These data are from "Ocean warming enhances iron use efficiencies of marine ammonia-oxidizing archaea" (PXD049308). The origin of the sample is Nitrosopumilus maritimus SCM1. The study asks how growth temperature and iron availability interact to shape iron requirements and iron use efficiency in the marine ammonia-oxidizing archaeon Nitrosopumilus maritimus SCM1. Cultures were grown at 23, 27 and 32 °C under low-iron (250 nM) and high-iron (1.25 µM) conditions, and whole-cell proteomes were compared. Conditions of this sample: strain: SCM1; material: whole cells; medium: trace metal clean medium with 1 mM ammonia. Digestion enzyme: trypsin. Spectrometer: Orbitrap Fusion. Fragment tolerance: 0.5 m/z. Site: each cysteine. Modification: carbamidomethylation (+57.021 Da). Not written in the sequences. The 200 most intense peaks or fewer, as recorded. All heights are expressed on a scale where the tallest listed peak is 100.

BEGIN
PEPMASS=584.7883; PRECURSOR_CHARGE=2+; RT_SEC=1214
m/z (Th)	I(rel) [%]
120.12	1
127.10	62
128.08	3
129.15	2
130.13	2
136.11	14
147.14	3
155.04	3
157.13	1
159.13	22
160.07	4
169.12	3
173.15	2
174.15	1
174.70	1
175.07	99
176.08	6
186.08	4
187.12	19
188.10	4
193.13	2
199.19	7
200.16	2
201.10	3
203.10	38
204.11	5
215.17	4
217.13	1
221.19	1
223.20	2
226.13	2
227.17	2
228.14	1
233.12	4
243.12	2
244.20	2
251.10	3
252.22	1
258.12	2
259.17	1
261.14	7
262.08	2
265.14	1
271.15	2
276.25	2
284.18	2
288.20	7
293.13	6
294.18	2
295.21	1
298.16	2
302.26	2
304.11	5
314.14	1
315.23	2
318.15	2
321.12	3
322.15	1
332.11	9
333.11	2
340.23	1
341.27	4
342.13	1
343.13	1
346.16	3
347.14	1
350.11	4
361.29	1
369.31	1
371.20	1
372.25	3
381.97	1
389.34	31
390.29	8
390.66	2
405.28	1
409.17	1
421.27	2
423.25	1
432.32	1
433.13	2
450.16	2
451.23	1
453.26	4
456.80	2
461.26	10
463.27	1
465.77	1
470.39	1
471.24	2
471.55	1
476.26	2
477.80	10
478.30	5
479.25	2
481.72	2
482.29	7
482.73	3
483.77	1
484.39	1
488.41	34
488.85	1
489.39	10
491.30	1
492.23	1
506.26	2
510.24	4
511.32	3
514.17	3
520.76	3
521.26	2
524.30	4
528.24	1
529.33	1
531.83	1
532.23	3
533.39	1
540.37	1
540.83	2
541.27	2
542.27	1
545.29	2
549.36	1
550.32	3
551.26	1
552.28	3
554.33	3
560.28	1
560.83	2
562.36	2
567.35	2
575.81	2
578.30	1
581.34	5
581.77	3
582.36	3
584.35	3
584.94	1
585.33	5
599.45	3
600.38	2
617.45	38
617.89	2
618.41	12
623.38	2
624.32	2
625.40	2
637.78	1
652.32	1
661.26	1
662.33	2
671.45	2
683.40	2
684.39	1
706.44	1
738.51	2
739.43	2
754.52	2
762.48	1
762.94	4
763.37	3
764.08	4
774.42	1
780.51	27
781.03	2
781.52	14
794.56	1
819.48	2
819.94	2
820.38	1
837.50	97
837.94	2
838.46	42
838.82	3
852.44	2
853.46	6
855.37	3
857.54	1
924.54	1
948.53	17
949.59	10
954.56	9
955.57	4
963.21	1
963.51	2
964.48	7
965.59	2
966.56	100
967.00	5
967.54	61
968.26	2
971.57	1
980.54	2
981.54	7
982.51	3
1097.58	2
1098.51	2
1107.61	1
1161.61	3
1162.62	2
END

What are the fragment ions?
288.20 y2 +IR | 389.34 y3 +T | 488.41 y4 +V | 617.45 y5 +E | 780.51 y6 +Y | 837.50 y7 +G | 966.56 y8 +E | 1097.58 y9 +M | 203.10 b2 +AM | 332.11 b3 +E | 552.28 b5 +GY | 599.45 y5-18 | 819.48 y7-18 | 948.53 y8-18 | 524.30 a5 | 853.46 a8 | 175.07 a2 or y1 | 136.11 immonium Y | 390.29 y3 M+1 | 1098.51 y9 M+1

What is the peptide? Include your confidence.
AMEGYEVTIR
Probability: 99%
Could also be: n/a